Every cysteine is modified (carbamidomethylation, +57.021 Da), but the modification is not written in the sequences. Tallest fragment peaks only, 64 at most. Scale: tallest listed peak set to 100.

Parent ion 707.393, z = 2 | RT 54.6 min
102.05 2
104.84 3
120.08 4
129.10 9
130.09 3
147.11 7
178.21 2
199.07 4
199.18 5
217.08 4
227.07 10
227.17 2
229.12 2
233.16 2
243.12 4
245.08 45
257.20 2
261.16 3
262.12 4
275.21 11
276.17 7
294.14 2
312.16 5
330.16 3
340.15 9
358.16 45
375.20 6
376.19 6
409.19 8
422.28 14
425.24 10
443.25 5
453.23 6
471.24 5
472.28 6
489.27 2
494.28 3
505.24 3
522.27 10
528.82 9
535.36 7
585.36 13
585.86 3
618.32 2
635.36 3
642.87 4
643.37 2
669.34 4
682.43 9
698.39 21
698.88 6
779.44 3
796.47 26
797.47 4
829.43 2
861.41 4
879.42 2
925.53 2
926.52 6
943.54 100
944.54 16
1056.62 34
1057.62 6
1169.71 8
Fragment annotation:
* 147.11 = y1
* 261.16 = y3
* 472.28 = y5
* 943.54 = y9
* 1056.62 = y10
* 1169.71 = y11
* 585.36 = y11(2+)
* 245.08 = b2
* 471.24 = b4
* 422.28 = b7(2+)
* 129.10 = y1-H2O
* 243.12 = y3-H2O
* 669.34 = y7-NH3
* 796.47 = y8-H2O
* 926.52 = y9-NH3
* 227.07 = b2-H2O
* 453.23 = b4-H2O
* 217.08 = a2
* 330.16 = a3
* 443.25 = a4
* 340.15 = b3-H2O or y4-H2O
* 358.16 = y4 or b3
* 528.82 = y10(2+) or b9(2+)
* 698.39 = precursor-H2O(2+)
* 944.54 = y9 isotope
* 1057.62 = y10 isotope
Candidates, best first: {"LMLLEKDVNPGGK": "95%"}
PTMs: none
Formula: C62H108N16O19S
Monoisotopic mass: 1412.7697 Da
Matched intensity: 72%
Bond coverage: 7 of 12
Residues the ladder does not order: L1-M2, E5-D7, N9-P10

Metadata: Sample conditions: run type: standard; material: synthetic tryptic peptide pool. The instrument in this experiment was Orbitrap Fusion ETD; ions were fragmented by HCD. Expect fragment mass errors of up to 0.5 m/z. Source: synthetic peptides.